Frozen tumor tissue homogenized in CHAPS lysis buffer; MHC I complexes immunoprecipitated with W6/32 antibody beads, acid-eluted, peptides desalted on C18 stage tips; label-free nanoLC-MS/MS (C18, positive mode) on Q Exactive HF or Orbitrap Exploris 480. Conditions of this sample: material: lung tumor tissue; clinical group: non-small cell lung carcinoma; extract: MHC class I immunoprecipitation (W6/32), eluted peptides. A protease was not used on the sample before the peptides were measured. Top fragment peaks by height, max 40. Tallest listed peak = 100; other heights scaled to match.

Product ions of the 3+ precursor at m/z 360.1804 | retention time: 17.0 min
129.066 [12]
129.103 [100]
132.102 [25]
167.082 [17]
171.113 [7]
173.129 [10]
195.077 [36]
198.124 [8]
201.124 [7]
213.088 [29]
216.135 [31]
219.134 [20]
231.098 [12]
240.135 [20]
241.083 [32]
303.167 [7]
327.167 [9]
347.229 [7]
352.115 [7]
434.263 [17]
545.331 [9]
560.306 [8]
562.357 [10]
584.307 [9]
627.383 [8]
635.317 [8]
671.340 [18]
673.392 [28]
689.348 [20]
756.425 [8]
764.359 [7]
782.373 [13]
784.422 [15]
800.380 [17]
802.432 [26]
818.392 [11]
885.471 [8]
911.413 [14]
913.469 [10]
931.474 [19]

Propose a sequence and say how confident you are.
* EEEEKSKSL (very strong)

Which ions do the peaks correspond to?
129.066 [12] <unknown>
129.103 [100] <unknown>
132.102 [25] <y(1)>
167.082 [17] <unknown>
171.113 [7] <unknown>
173.129 [10] <unknown>
195.077 [36] <unknown>
198.124 [8] <unknown>
201.124 [7] <y(2)-H2O>
213.088 [29] <unknown>
216.135 [31] <unknown>
219.134 [20] <y(2)>
231.098 [12] <a(2)>
240.135 [20] <unknown>
241.083 [32] <b(2)-H2O>
303.167 [7] <SKS internal>
327.167 [9] <unknown>
347.229 [7] <y(3)>
352.115 [7] <unknown>
434.263 [17] <y(4)>
545.331 [9] <y(5)-NH3>
560.306 [8] <unknown>
562.357 [10] <y(5)>
584.307 [9] <unknown>
627.383 [8] <unknown>
635.317 [8] <unknown>
671.340 [18] <unknown>
673.392 [28] <y(6)-H2O>
689.348 [20] <unknown>
756.425 [8] <unknown>
764.359 [7] <unknown>
782.373 [13] <unknown>
784.422 [15] <unknown>
800.380 [17] <unknown>
802.432 [26] <y(7)-H2O>
818.392 [11] <unknown>
885.471 [8] <unknown>
911.413 [14] <unknown>
913.469 [10] <unknown>
931.474 [19] <y(8)-H2O>

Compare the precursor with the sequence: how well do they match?
Using the theoretical m/z of 360.1803, one obtains an error of +0.4 ppm.

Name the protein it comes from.
Myosin-9 (MYH9, P35579), residues 1010 to 1018.